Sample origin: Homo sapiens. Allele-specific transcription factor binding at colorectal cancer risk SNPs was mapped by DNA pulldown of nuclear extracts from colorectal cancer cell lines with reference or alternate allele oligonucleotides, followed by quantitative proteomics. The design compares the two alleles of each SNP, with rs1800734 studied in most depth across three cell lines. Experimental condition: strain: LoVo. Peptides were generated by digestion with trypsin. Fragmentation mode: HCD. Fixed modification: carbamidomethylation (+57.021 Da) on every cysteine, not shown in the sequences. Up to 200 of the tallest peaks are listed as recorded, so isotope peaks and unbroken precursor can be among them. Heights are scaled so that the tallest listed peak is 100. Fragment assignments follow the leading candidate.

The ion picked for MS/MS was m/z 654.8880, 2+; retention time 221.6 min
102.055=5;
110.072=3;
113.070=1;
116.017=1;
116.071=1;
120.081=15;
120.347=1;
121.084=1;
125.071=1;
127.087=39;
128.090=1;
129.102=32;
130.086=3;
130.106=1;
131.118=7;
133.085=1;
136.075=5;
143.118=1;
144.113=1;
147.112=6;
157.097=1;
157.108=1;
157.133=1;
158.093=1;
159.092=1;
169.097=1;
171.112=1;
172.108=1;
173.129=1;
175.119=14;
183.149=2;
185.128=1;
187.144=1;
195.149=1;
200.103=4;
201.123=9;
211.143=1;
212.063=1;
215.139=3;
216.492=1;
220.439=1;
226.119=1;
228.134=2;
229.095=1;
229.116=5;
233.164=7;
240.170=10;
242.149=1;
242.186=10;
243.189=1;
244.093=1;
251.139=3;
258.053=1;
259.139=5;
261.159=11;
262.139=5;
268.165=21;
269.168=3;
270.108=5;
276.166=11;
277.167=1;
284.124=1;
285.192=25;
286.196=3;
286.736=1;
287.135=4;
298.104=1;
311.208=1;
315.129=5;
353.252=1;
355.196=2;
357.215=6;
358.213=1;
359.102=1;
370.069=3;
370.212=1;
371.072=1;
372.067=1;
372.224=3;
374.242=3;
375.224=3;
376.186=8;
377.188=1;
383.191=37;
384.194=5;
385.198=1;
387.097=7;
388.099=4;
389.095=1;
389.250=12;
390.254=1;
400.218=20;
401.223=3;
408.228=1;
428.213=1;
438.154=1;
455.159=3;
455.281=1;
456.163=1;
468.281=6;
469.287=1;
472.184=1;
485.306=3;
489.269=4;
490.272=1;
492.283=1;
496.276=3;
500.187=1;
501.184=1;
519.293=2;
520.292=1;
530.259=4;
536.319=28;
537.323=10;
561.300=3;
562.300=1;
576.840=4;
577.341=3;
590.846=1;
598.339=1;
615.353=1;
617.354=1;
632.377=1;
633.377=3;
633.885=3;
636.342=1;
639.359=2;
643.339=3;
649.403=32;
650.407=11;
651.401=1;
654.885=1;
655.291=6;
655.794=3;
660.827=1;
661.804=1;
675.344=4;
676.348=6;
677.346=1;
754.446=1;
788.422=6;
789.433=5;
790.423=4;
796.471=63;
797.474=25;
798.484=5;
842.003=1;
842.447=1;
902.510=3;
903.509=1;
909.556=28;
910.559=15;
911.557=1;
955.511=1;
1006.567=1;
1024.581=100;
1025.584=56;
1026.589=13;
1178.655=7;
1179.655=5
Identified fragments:
175.119  y1
276.166  y2
389.250  y3
536.319  y4
649.403  y5
796.471  y6
909.556  y7
455.281  y7²⁺
1024.581  y8
576.840  y9²⁺
157.097  b1
285.192  b2
400.218  b3
157.108  y1-H2O
158.093  y1-NH3
259.139  y2-NH3
519.293  y4-NH3
632.377  y5-NH3
1006.567  y8-H2O
268.165  b2-NH3
383.191  b3-NH3
496.276  b4-NH3
643.339  b5-NH3
902.510  b7-H2O
129.102  a1
372.224  a3
654.885  p²⁺
187.144  int(IT-CO)
201.123  int(DI-CO)
215.139  int(IT)
229.116  int(DI)
233.164  int(IF-CO)
261.159  int(IF)
357.215  int(KDI)
374.242  int(IFL)
376.186  int(DIF)
408.228  int(FLF)
489.269  int(DIFL)
120.081  imm. F
121.084  imm. F isotope
130.106  a1 isotope
269.168  b2-NH3 isotope
277.167  y2 isotope
286.196  b2 isotope
377.188  int(DIF) isotope
384.194  b3-NH3 isotope
385.198  b3-NH3 2nd isotope
390.254  y3 isotope
401.223  b3 isotope
490.272  int(DIFL) isotope
520.292  y4-NH3 isotope
537.323  y4 isotope
577.341  y9²⁺ isotope
650.407  y5 isotope
797.474  y6 isotope
798.484  y6 2nd isotope
903.509  b7-H2O isotope
910.559  y7 isotope
911.557  y7 2nd isotope
1025.584  y8 isotope
1026.589  y8 2nd isotope
Proposed peptide: (carb)-LKDIFLFITR (confidence 0.99)
Calculated mass: 1307.7602 Da; Intensity explained: 72%; Backbone bonds with an ion: 9 of 9; Species: Homo sapiens; Order not shown by the fragments: none